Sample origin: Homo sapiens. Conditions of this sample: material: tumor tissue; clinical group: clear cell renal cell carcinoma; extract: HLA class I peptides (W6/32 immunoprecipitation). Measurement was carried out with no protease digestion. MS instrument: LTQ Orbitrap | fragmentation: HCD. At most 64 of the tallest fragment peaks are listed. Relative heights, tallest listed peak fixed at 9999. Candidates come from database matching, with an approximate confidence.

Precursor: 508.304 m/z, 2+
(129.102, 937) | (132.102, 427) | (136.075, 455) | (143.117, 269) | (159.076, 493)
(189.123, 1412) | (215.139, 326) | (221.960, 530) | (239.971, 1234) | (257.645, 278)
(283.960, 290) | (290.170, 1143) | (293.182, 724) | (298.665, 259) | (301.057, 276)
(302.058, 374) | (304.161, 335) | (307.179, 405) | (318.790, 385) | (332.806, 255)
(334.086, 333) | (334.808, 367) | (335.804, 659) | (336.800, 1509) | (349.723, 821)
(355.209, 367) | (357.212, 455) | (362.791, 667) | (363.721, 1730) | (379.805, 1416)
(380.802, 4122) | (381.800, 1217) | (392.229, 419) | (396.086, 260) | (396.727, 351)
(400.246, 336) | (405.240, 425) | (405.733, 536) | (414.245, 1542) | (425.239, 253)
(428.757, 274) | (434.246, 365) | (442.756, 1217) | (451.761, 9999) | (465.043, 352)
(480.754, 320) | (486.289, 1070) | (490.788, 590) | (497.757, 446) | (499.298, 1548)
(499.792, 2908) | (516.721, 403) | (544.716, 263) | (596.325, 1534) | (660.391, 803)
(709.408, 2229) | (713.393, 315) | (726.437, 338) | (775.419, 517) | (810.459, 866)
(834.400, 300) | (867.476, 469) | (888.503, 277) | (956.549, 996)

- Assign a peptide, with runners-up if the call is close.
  {"RRSNVLTGL": "near certain"}

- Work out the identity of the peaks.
  132.102 = y1, 189.123 = y2, 257.645 = b4++, 290.170 = y3, 298.665 = b5-NH3++, 307.179 = b5++, 355.209 = b6-NH3++, 363.721 = b6++, 405.240 = b7-H2O++, 405.733 = b7-NH3++, 414.245 = b7++, 434.246 = b8-NH3++, 442.756 = b8++, 499.298 = precursor-H2O++, 499.792 = precursor-NH3++, 596.325 = b5-NH3, 709.408 = b6-NH3, 726.437 = b6, 810.459 = b7-NH3, 867.476 = b8-NH3
Looks chimeric with: KLDPTKTTL (2+, m/z 508.80): 357.212 = b3, 660.391 = y6, 775.419 = y7, 888.503 = y8